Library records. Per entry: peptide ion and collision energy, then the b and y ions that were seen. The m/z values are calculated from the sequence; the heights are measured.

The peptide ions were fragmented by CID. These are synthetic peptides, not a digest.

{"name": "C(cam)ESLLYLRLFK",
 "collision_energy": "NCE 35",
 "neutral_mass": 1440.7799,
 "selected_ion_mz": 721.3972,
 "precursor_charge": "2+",
 "MZ": [290.0805, 294.1812, 377.1125, 407.2653, 420.2605, 476.8026, 490.1966, 518.2682, 533.3446, 563.3664, 576.8606, 603.2807, 641.3819, 648.3445, 676.4504, 766.3440, 839.5138, 879.4280, 952.5978, 1035.5292, 1065.6819, 1148.6133, 1152.7140, 1281.7566, 1295.6816],
 "int": [0.21, 0.08, 0.22, 0.08, 0.01, 0.02, 0.06, 0.20, 0.02, 0.32, 0.44, 0.08, 0.07, 0.07, 0.51, 0.07, 1.00, 0.04, 0.75, 0.19, 0.23, 0.31, 0.44, 0.01, 0.42],
 "assignment": ["b2", "y2", "b3", "y3", "y6(2+)", "y7(2+)", "b4", "b8(2+)", "y8(2+)", "y4", "y9(2+)", "b5", "y10(2+)", "b10(2+)", "y5", "b6", "y6", "b7", "y7", "b8", "y8", "b9", "y9", "y10", "b10"]}

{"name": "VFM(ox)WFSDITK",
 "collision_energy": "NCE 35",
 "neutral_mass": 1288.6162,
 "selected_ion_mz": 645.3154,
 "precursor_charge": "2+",
 "MZ": [247.1441, 248.1605, 282.1554, 355.6896, 361.2445, 394.1795, 476.2715, 522.2469, 563.3035, 580.2588, 595.7812, 710.3719, 727.3272, 814.3593, 896.4512, 929.3862, 1042.4702, 1043.4867, 1143.5179, 1190.5551],
 "int": [0.11, 0.08, 0.04, 0.02, 0.14, 0.28, 0.24, 0.62, 0.50, 0.18, 0.66, 0.41, 0.18, 0.12, 1.00, 0.41, 0.12, 0.79, 0.12, 0.02],
 "assignment": ["b2", "y2", "y5(2+)", "y6(2+)", "y3", "b3", "y4", "y8(2+)", "y5", "b4", "y9(2+)", "y6", "b5", "b6", "y7", "b7", "b8", "y8", "b9", "y9"]}

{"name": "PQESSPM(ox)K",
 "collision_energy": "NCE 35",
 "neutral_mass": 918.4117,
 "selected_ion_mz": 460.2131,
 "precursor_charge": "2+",
 "MZ": [147.1128, 226.1186, 294.1482, 347.6574, 355.1612, 391.2010, 411.6867, 442.1932, 529.2253, 565.2650, 694.3076, 773.3134, 822.3662],
 "int": [0.04, 0.15, 0.01, 0.04, 0.14, 0.05, 0.11, 1.00, 0.03, 0.22, 0.42, 0.05, 0.13],
 "assignment": ["y1", "b2", "y2", "y6(2+)", "b3", "y3", "y7(2+)", "b4", "b5", "y5", "y6", "b7", "y7"]}

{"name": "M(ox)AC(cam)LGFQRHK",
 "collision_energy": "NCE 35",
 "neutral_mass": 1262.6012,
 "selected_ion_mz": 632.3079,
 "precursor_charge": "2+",
 "MZ": [219.0798, 284.1717, 358.2036, 379.1104, 440.2728, 443.2563, 490.7257, 492.1945, 523.2716, 549.2159, 558.7902, 559.2551, 568.3314, 696.2844, 715.3998, 772.4213, 824.3430, 885.5054, 980.4441, 1045.5360, 1116.5731, 1117.5029],
 "int": [0.03, 0.06, 0.01, 0.13, 0.09, 0.03, 0.03, 0.05, 0.15, 0.04, 0.10, 0.33, 1.00, 0.04, 0.09, 0.27, 0.02, 0.12, 0.19, 0.06, 0.11, 0.20],
 "assignment": ["b2", "y2", "y5(2+)", "b3", "y3", "y7(2+)", "b8(2+)", "b4", "y8(2+)", "b5", "y9(2+)", "b9(2+)", "y4", "b6", "y5", "y6", "b7", "y7", "b8", "y8", "y9", "b9"]}

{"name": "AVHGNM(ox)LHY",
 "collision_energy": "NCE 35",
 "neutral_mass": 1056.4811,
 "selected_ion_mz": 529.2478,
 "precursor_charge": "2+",
 "MZ": [171.1128, 182.0812, 183.1002, 240.1217, 290.1334, 308.1717, 313.6394, 319.1401, 347.1549, 365.1932, 370.1814, 432.2242, 438.7109, 444.1951, 479.2361, 493.7293, 579.2595, 626.2715, 693.3025, 739.3556, 750.3239, 876.4145, 887.3829],
 "int": [0.01, 0.01, 0.01, 0.01, 0.08, 0.11, 0.01, 0.06, 0.01, 0.01, 0.01, 0.02, 0.29, 1.00, 0.03, 0.04, 0.01, 0.02, 0.03, 0.07, 0.21, 0.01, 0.05],
 "assignment": ["b2", "y1", "b4(2+)", "b5(2+)", "y4(2+)", "b3", "b6(2+)", "y2", "y5(2+)", "b4", "b7(2+)", "y3", "b8(2+)", "y7(2+)", "b5", "y8(2+)", "y4", "b6", "y5", "b7", "y6", "b8", "y7"]}

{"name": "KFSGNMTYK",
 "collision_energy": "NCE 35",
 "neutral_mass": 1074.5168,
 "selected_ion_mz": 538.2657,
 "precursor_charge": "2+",
 "MZ": [276.1707, 310.1761, 328.6573, 333.1574, 357.1680, 363.2027, 383.6812, 400.6840, 411.2238, 420.2242, 465.2129, 474.2182, 534.2671, 542.2643, 656.3073, 665.3076, 713.3287, 766.3552, 800.3607, 929.4186, 947.4291],
 "int": [0.06, 0.05, 0.01, 0.01, 0.01, 0.01, 0.01, 0.01, 0.03, 0.01, 0.01, 0.02, 0.01, 0.01, 0.01, 0.02, 0.09, 0.07, 0.68, 0.17, 1.00],
 "assignment": ["b2", "y2", "y5(2+)", "b6(2+)", "y6(2+)", "b3", "b7(2+)", "y7(2+)", "y3", "b4", "b8(2+)", "y8(2+)", "b5", "y4", "y5", "b6", "y6", "b7", "y7", "b8", "y8"]}

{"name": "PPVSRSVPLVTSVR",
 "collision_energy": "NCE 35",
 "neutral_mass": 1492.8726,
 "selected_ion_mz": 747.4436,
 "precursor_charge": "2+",
 "MZ": [274.1874, 294.1812, 361.2194, 362.2110, 381.2133, 386.2398, 462.2671, 467.2794, 479.2900, 516.8137, 537.3143, 557.3406, 561.3355, 567.3375, 600.8566, 610.8535, 624.3464, 650.3908, 660.3877, 674.4196, 698.9172, 723.4148, 771.4723, 820.4676, 870.5407, 933.5516, 957.5728, 1032.6200, 1113.6738, 1133.6677, 1200.7059, 1220.6997, 1299.7743, 1319.7682, 1396.8270],
 "int": [0.05, 0.09, 0.06, 0.05, 0.06, 0.01, 0.13, 0.17, 0.02, 0.20, 0.25, 0.07, 0.11, 0.11, 0.10, 0.07, 0.13, 0.10, 0.07, 0.05, 0.50, 0.66, 0.94, 0.03, 0.36, 0.21, 1.00, 0.36, 0.01, 0.10, 0.01, 0.10, 0.01, 0.38, 0.01],
 "assignment": ["y2", "b3", "y3", "b7(2+)", "b4", "y7(2+)", "y4", "b9(2+)", "y9(2+)", "b10(2+)", "b5", "y10(2+)", "y5", "b11(2+)", "y11(2+)", "b12(2+)", "b6", "y12(2+)", "b13(2+)", "y6", "y13(2+)", "b7", "y7", "b8", "y8", "b9", "y9", "b10", "y10", "b11", "y11", "b12", "y12", "b13", "y13"]}